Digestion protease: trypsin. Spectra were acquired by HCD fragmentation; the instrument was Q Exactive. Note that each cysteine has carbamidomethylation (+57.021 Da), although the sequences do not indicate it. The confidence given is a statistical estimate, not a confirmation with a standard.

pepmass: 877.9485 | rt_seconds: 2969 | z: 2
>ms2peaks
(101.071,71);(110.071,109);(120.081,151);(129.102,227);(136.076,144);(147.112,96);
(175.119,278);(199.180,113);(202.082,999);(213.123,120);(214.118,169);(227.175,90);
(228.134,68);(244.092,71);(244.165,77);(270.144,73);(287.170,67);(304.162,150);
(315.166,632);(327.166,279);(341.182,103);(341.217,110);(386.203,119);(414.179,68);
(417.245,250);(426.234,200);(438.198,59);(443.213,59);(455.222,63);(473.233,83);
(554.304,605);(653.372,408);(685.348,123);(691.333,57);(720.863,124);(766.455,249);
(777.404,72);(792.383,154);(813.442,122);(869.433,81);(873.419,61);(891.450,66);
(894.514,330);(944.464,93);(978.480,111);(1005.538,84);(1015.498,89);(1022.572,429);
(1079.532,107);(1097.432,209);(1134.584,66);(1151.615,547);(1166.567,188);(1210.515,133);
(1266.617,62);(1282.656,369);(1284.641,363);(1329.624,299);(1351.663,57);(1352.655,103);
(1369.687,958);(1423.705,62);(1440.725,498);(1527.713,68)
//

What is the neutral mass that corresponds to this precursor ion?
Mass (neutral) 1753.882 Da, computed as (m/z − 1.00728) × 2.

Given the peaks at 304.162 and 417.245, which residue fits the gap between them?
Subtraction gives 113.083, which matches the residue mass of leucine or isoleucine (L/I) (113.084).

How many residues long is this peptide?
15 residues in total.

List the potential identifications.
- SNLASMEQQIVHLER (99%)

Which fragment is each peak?
202.082 b2, 1369.687 y11, 315.166 b3, 554.304 y4, 1151.615 y9, 1440.725 y12, 1022.572 y8, 653.372 y5, 1282.656 y10, 894.514 y7, 175.119 y1, 417.245 y3, 766.455 y6, 304.162 y2, 720.863 y12(2+), 685.348 y11(2+), 386.203 b4, 341.217 int. QIV, 110.071 Imm-H, 1352.655 y11-NH3, 1005.538 y8-NH3, 473.233 b5, 869.433 precursor-NH3(2+), 777.404 y13(2+), 101.071 Imm-Q, 228.134 int. NL, 287.170 a3, 1134.584 y9-NH3, 455.222 b5-H2O, 1423.705 y12-NH3

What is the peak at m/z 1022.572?
m/z 1022.572, ion y8, the last 8 residues (QQIVHLER), charge 1+.